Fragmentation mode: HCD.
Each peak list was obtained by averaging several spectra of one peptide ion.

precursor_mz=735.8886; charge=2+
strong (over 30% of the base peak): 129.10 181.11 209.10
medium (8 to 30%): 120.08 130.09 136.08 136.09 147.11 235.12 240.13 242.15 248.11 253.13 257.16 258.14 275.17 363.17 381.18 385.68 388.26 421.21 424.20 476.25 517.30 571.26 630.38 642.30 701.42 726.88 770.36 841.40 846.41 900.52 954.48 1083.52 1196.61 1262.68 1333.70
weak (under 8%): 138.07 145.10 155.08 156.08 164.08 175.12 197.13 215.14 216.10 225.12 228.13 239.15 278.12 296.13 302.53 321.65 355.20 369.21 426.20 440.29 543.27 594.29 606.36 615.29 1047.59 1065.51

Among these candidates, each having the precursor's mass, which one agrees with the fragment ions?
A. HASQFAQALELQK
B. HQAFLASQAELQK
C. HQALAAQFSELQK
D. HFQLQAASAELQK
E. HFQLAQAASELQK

A = HASQFAQALELQK. The counts of b and y ions that match are 23 for A, 8 for B, 8 for C, 8 for D and 8 for E.

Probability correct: 99%
Ion assignments:
imm. F: 120.08
y1-18: 129.10
y1-17: 130.09
y1: 147.11
a2: 181.11
b2: 209.10
int(SQ): 216.10
int(LQ): 242.15
y2-18: 257.16
y2-17: 258.14
y2: 275.17
b3-18: 278.12
b3: 296.13
b6^2: 321.65
int(SQF): 363.17
b7^2: 385.68
y3: 388.26
b8^2: 421.21
b4: 424.20
y4: 517.30
a5: 543.27
b5: 571.26
y5: 630.38
b6: 642.30
y6: 701.42
prec-18^2: 726.88
b7: 770.36
b8: 841.40
y8: 900.52
b9: 954.48
y9: 1047.59
b10-18: 1065.51
b10: 1083.52
b11: 1196.61
y11: 1262.68
y12: 1333.70